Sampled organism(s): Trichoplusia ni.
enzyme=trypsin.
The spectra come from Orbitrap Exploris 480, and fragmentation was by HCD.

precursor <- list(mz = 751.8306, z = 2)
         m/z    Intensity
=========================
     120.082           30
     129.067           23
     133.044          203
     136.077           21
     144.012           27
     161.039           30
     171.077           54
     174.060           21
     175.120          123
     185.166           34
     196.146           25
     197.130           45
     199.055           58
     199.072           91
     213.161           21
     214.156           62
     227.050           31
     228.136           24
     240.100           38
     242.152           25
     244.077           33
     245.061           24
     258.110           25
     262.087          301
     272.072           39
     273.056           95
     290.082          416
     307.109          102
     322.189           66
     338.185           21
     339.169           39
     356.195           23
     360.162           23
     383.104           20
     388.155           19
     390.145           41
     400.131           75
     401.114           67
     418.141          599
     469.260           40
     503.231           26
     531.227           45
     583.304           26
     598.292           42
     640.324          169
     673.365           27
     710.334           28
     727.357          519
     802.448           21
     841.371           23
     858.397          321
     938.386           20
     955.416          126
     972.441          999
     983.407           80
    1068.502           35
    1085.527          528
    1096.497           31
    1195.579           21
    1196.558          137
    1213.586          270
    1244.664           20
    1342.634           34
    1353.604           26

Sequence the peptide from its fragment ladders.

The precursor m/z of 751.8306 at charge 2+ translates to a neutral mass of 1501.647 Da.

From the C-terminus, the y series, with water plus one proton (19.018) as its origin:
y1 175.120: +156.102 = R
y2 322.189: +147.069 = F
y3 469.260: +147.071 = F
y4 583.304: +114.044 = N
y5 640.324: +57.020 = G
y6 727.357: +87.033 = S
y7 858.397: +131.040 = M
y8 972.441: +114.044 = N
y9 1085.527: +113.086 = L/I
y10 1213.586: +128.059 = Q
y11 1342.634: +129.048 = E
From the last y ion to the intact peptide (MH+): 160.02 = C(+57.02)

Beginning at a proton (1.007), read the b ions from the N-terminus:
b2 290.082: +289.075 = a gap, perhaps C(+57.02) + E
b3 418.141: +128.059 = Q
b4 531.227: +113.086 = L/I

The peptide comes out as C(cam)EQINMSGNFFR, calculated mass 1501.644 Da. The masses do not tell L from I, so that choice is not read from the ladders.

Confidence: 0.99
Explained peaks: imm(F) 120.082, a1 133.044, y1 175.120, int QI-CO 214.156, int IN 228.136, int EQ-H2O 240.100, int QI 242.152, int EQ 258.110, a2 262.087, b2-H2O 272.072, b2 290.082, y2 322.189, int QIN 356.195, a3 390.145, b3-H2O 400.131, b3-NH3 401.114, b3 418.141, y3 469.260, a4 503.231, b4 531.227, y4 583.304, y10-H2O++ 598.292, y5 640.324, y6-NH3 710.334, y6 727.357, y7-NH3 841.371, y7 858.397, y8-NH3 955.416, y8 972.441, y9-NH3 1068.502, y9 1085.527, y10-H2O 1195.579, y10-NH3 1196.558, y10 1213.586, y11 1342.634